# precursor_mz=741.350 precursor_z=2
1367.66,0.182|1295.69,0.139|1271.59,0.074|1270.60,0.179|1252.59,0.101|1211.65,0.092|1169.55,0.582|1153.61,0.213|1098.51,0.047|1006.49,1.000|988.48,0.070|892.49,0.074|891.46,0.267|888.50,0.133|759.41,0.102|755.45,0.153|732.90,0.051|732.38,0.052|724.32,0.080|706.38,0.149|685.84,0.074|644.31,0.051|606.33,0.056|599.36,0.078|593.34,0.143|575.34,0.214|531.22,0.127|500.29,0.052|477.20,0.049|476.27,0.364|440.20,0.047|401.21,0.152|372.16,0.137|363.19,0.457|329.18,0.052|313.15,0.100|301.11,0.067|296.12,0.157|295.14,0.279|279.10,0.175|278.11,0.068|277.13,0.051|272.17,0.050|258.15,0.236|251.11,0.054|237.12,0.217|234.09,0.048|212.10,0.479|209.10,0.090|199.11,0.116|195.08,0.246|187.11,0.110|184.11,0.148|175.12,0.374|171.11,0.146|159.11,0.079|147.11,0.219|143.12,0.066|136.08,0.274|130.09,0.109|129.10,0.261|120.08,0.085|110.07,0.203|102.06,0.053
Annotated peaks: y1+ 147.11, y3+ 363.19, y4+ 476.27, y5+ 575.34, y6+ 706.38, y8+ 891.46, y9+ 1006.49, y10+ 1169.55, y11+ 1270.60, y12+ 1367.66, b2+ 212.10, b3+ 313.15, y1-H2O+ 129.10, y1-NH3+ 130.09, y2-H2O+ 258.15, y9-H2O+ 988.48, y11-H2O+ 1252.59, b2-NH3+ 195.08, b3-H2O+ 295.14, b3-NH3+ 296.12, a2+ 184.11, internal-PT-CO 171.11, internal-PT 199.11, internal-YN[+0.9840] 279.10, internal-N[+0.9840]GQ 301.11, internal-PTYN[+0.9840] 477.20, immonium E 102.06, immonium Y 136.08
Shortlist:
1. NPTYN[+0.9840]GQMVISEK (very high)
Modifications: deamidation on N5
Chemical formula: C63H100N16O23S
Intensity explained: 65%
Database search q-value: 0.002
From protein: L,D-transpeptidase LppS (lppS6, A0ABY3Z6Q7)

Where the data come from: The sample was obtained from Streptomyces rimosus subsp. rimosus. Sample details: material: cells. Peptides were generated by digestion with trypsin. Spectra from Q Exactive HF. Charge deconvolution was applied to those fragments whose charge was readable.